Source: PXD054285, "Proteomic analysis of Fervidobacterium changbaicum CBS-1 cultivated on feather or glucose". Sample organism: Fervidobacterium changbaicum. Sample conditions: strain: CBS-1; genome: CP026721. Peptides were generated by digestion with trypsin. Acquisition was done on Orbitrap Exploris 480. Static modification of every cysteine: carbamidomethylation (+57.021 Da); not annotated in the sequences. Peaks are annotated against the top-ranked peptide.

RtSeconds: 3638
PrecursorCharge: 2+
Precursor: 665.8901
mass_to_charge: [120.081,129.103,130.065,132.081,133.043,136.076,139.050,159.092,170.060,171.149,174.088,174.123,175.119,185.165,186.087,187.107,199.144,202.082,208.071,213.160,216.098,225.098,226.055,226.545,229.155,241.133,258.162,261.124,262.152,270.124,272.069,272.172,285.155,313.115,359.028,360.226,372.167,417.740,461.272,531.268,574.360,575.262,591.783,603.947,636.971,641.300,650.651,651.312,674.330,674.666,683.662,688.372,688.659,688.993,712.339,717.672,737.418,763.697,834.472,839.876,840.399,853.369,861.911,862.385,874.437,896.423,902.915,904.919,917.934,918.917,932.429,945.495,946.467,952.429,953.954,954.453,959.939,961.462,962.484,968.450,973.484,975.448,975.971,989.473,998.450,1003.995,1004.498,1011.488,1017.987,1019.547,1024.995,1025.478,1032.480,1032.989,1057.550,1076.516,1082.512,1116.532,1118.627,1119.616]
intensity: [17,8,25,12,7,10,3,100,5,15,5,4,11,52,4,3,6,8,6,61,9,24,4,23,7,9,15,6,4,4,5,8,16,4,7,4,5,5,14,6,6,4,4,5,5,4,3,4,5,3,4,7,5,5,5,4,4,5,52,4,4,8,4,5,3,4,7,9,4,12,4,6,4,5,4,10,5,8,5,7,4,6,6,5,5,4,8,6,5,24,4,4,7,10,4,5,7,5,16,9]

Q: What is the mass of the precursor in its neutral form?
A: 1329.766 Da, the result of (m/z minus 1.00728) times 2.

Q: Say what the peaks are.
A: 360.23 = y3 +NVK; 461.27 = y4 +T; 574.36 = y5 +L; 737.42 = y6 +Y; 834.47 = y7 +P; 417.74 = y7++; 1019.55 = y9 +GQ; 1118.63 = y10 +V; 213.16 = b2 +VL; 129.10 = y1-H2O; 229.16 = y2-NH3; 945.50 = y8-NH3; 185.17 = a2; 285.16 = int(VGQ); 688.37 = int(PYLTNV); 136.08 = imm Y

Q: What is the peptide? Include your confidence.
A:
#1 VLVGQPYLTNVK (99%)

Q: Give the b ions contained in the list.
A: b2.